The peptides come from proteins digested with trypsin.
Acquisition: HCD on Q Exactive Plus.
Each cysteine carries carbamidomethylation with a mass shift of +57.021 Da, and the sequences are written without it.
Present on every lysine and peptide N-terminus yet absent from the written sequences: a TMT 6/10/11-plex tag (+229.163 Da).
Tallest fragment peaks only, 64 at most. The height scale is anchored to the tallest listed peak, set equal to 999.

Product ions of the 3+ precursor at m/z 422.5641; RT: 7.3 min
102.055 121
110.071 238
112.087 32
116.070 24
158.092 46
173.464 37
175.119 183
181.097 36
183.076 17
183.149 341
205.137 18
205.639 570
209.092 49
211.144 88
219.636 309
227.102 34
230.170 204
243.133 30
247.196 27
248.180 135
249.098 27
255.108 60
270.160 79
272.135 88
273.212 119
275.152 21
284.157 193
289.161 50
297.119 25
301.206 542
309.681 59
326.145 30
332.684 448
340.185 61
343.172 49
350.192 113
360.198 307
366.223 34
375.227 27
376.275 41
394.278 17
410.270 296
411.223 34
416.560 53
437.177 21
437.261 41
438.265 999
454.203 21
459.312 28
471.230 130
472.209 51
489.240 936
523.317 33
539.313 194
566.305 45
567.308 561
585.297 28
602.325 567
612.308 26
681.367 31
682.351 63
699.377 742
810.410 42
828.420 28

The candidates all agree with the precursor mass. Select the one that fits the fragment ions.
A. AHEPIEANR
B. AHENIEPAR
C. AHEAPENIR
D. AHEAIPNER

A
Matches (b and y ions) = 14 for A, 9 for B, 9 for C and 9 for D.

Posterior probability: 0.99
Annotated peaks: imm. E (102.055), imm. H (110.071), imm. R-NH3 (112.087), y1-NH3 (158.092), y1 (175.119), int PI-CO (183.149), int EP-H2O (209.092), int PI (211.144), b2^2 (219.636), int EP (227.102), whole tag (230.170), int IE (243.133), y2-NH3 (272.135), a1 (273.212), b3-H2O^2 (275.152), b3^2 (284.157), y2 (289.161), b1 (301.206), b4^2 (332.684), int EPI (340.185), y3-NH3 (343.172), y6^2 (350.192), y3 (360.198), a2 (410.270), int PIEA (411.223), precursor-H2O^3 (416.560), b2 (438.265), y4-H2O (471.230), y4-NH3 (472.209), y4 (489.240), a3 (539.313), b3 (567.308), y5-NH3 (585.297), y5 (602.325), y6-H2O (681.367), y6-NH3 (682.351), y6 (699.377), y7-H2O (810.410), y7 (828.420)